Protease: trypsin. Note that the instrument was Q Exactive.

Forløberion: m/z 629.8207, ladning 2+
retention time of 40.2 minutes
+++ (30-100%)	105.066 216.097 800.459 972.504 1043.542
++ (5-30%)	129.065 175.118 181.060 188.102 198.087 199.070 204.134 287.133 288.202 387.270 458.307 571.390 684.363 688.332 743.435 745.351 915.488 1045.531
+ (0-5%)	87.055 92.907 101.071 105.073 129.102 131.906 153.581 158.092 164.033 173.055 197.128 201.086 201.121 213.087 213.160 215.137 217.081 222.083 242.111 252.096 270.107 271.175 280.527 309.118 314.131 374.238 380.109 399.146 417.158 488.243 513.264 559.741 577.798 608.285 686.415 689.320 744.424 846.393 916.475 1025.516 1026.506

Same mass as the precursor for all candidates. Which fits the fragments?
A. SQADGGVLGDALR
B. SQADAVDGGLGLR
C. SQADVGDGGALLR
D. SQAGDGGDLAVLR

Answer: D
b and y ions matched: 8 for A, 7 for B, 6 for C and 13 for D.

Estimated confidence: 99%
Fragment matches:
101.071: imm. Q
129.065: AG internal
158.092: y1-NH3
173.055: GD internal
175.118: y1
188.102: a2
198.087: b2-H2O
199.070: b2-NH3
213.160: VL internal
216.097: b2
270.107: b3-NH3
271.175: y2-NH3
287.133: b3
288.202: y2
387.270: y3
458.307: y4
513.264: y11-H2O++
571.390: y5
686.415: y6
743.435: y7
800.459: y8
915.488: y9
972.504: y10
1026.506: y11-NH3
1043.542: y11